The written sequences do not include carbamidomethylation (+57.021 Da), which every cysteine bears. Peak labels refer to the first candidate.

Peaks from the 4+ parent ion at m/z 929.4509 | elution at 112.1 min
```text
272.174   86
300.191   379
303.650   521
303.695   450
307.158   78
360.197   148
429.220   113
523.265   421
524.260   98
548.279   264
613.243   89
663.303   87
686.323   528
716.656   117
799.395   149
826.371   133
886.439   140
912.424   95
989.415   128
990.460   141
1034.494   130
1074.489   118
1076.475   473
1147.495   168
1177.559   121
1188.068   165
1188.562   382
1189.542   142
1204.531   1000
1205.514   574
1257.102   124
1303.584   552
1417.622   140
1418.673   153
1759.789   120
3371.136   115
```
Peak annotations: 548.279 [y5] | 663.303 [y6 +D] | 826.371 [y7 +Y] | 989.415 [y8 +Y] | 1076.475 [y9 +S] | 1147.495 [y10 +A] | 1204.531 [y11 +G] | 1303.584 [y12 +V] | 1188.068 [y21^2] | 300.191 [b3 +SVL] | 360.197 [internal-VM(ox)I] | 1188.562 [y21^2 iso1]
Assignment: SVLEWLSCEVHPFENKPVM(ox)IVGASYYDQGTSR (confidence 0.90)
Modified residues: oxidation on M19; Chemical formula: C165H248N42O52S2; Theoretical neutral mass: 3713.7494 Da; Matched intensity: 45%; Bond coverage: 10 of 31; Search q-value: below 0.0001

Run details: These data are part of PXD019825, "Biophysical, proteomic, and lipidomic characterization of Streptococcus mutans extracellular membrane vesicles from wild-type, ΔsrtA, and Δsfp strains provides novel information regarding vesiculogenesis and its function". Species sampled: Streptococcus mutans serotype C. Experimental condition: material: cytoplasmic membrane; medium: Terleckyj defined medium; genotype: wild type. Digestion: trypsin. For these measurements the instrument was Q Exactive HF.